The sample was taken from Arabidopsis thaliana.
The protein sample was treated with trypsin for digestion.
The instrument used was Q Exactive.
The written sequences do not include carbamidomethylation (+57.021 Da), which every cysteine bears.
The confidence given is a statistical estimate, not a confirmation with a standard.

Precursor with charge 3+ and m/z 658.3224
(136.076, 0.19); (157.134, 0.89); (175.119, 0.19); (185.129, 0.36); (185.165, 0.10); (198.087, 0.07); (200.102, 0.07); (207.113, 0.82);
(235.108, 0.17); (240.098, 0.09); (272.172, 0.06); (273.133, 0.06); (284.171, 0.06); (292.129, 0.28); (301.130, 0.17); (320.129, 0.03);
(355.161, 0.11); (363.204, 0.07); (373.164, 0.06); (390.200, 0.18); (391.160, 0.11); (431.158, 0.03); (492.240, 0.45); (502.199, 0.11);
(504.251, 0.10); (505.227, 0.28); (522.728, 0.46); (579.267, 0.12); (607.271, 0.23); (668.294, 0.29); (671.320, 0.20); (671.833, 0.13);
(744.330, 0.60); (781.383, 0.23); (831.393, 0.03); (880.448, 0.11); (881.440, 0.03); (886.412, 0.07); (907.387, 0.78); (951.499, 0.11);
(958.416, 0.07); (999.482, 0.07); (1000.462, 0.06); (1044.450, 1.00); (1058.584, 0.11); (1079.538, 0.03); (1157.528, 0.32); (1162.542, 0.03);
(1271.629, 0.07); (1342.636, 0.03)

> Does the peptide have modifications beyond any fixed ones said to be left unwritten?
No modification to report.

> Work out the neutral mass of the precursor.
A neutral mass of 1971.945 Da follows from (m/z − 1.00728) × 3.

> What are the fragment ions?
136.08 → imm Y
157.13 → a2
175.12 → y1
185.13 → b2
273.13 → internal HY-CO
301.13 → internal HY
320.13 → internal STM
363.20 → y3
492.24 → y4
522.73 → y8²⁺
579.27 → y9²⁺
607.27 → y5
671.32 → y11²⁺
744.33 → y6
886.41 → y15-NH3²⁺
907.39 → y7
1044.45 → y8
1157.53 → y9

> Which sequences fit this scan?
{"ALQSTMALIHYHDESTR": "confident"}

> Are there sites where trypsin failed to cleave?
No missed sites.

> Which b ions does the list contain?
b2.

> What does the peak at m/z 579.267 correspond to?
That peak, m/z 579.267, is y9²⁺: the last 9 residues (IHYHDESTR), charge 2+.